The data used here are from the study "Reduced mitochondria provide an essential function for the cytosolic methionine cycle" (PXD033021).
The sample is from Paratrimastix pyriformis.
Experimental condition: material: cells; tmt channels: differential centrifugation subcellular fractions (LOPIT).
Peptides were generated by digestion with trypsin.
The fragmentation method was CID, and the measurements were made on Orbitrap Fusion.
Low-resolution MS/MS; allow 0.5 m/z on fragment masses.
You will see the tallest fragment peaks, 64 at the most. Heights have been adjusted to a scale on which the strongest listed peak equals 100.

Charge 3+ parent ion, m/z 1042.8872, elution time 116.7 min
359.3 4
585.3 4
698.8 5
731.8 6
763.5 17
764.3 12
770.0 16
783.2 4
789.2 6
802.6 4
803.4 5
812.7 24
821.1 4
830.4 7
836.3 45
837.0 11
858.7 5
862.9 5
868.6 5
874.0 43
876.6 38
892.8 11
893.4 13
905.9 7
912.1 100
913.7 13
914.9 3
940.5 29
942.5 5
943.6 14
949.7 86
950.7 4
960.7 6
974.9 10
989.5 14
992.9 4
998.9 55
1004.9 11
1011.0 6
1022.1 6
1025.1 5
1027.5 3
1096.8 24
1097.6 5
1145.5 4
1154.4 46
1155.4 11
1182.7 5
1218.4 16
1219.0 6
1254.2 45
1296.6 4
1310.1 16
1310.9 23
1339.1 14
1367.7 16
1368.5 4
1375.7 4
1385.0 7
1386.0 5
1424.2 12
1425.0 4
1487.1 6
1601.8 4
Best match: (+229.16)-EPEK(+229.16)PK(+229.16)EPEPVEDDGAALGGLFD, 0.99
PTMs: a TMT 6/10/11-plex tag on the N-terminus, a TMT 6/10/11-plex tag on K4 and a TMT 6/10/11-plex tag on K6
Chemical formula: C131[13C]12H223N28[15N]3O46
Calculated monoisotopic mass: 3125.6377 Da
Explained intensity: 61%
Source protein: 60S acidic ribosomal protein P0 (PAPYR_723, A0ABQ8UW67)
Position in protein: 291-313
Species: Paratrimastix pyriformis
Measured neutral mass: 3125.640 Da
Order not fixed by the main ion series: P2-E3, P5-E7, P8-E9, P10-V11, E12-D13
Annotation:
359.3 4 b1
585.3 4 b3
698.8 5 none
731.8 6 none
763.5 17 y8 or b7++
764.3 12 none
770.0 16 b14+++
783.2 4 none
789.2 6 none
802.6 4 none
803.4 5 none
812.7 24 none
821.1 4 none
830.4 7 none
836.3 45 b17+++
837.0 11 none
858.7 5 none
862.9 5 none
868.6 5 none
874.0 43 b18+++
876.6 38 b9++
892.8 11 none
893.4 13 none
905.9 7 none
912.1 100 b20+++
913.7 13 none
914.9 3 none
940.5 29 none
942.5 5 b4
943.6 14 none
949.7 86 b21+++
950.7 4 none
960.7 6 none
974.9 10 b11++
989.5 14 none
992.9 4 none
998.9 55 b22+++
1004.9 11 none
1011.0 6 none
1022.1 6 none
1025.1 5 none
1027.5 3 none
1096.8 24 b13++
1097.6 5 none
1145.5 4 none
1154.4 46 b14++
1155.4 11 none
1182.7 5 b15++
1218.4 16 b16++
1219.0 6 none
1254.2 45 none
1296.6 4 none
1310.1 16 b18++
1310.9 23 none
1339.1 14 b19++
1367.7 16 b20++
1368.5 4 none
1375.7 4 y14
1385.0 7 y22++
1386.0 5 none
1424.2 12 b21++
1425.0 4 none
1487.1 6 none
1601.8 4 y16